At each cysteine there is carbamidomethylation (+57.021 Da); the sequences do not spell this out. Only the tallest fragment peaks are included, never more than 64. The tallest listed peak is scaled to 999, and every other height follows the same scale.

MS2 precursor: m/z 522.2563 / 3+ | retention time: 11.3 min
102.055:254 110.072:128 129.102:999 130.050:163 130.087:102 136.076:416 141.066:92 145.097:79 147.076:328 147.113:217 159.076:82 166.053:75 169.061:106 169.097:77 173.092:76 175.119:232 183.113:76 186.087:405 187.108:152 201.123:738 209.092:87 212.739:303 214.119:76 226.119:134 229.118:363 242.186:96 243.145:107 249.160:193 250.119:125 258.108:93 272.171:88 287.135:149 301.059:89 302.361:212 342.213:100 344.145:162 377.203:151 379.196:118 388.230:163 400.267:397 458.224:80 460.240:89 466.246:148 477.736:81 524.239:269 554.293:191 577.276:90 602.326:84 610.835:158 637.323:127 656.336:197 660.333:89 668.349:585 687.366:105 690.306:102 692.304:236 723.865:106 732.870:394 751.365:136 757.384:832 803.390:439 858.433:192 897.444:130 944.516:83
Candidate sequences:
#1 VNKVDEENIM(ox)TEK (confidence 90%)
Mods: oxidation on M10
Elemental formula: C64H109N17O26S
Calculated mass: 1563.7450 Da
Matched intensity: 20%
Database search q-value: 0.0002
Precursor neutral mass: 1563.747 Da
Cleavage: one end was not made by the enzyme
Order not fixed by the main ion series: V1-N2, V4-E7, T11-E12
Peak labels:
102.055 254 immonium E
110.072 128 ?
129.102 999 y1-H2O
130.050 163 ?
130.087 102 y1-NH3
136.076 416 ?
141.066 92 ?
145.097 79 ?
147.076 328 ?
147.113 217 y1
159.076 82 ?
166.053 75 ?
169.061 106 ?
169.097 77 ?
173.092 76 ?
175.119 232 ?
183.113 76 ?
186.087 405 ?
187.108 152 ?
201.123 738 ?
209.092 87 ?
212.739 303 ?
214.119 76 b2
226.119 134 ?
229.118 363 ?
242.186 96 ?
243.145 107 ?
249.160 193 ?
250.119 125 ?
258.108 93 ?
272.171 88 ?
287.135 149 ?
301.059 89 ?
302.361 212 ?
342.213 100 b3
344.145 162 ?
377.203 151 y3
379.196 118 ?
388.230 163 ?
400.267 397 ?
458.224 80 ?
460.240 89 y4-CH4SO
466.246 148 ?
477.736 81 ?
524.239 269 y4
554.293 191 ?
577.276 90 ?
602.326 84 ?
610.835 158 ?
637.323 127 y5
656.336 197 ?
660.333 89 ?
668.349 585 ?
687.366 105 y6-CH4SO
690.306 102 ?
692.304 236 ?
723.865 106 ?
732.870 394 ?
751.365 136 y6
757.384 832 ?
803.390 439 ?
858.433 192 ?
897.444 130 ?
944.516 83 ?

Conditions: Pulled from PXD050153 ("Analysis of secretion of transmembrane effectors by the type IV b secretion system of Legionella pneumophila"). The sample originates from Legionella pneumophila. The protease used was trypsin. Fragmentation by HCD; spectra measured on Q Exactive.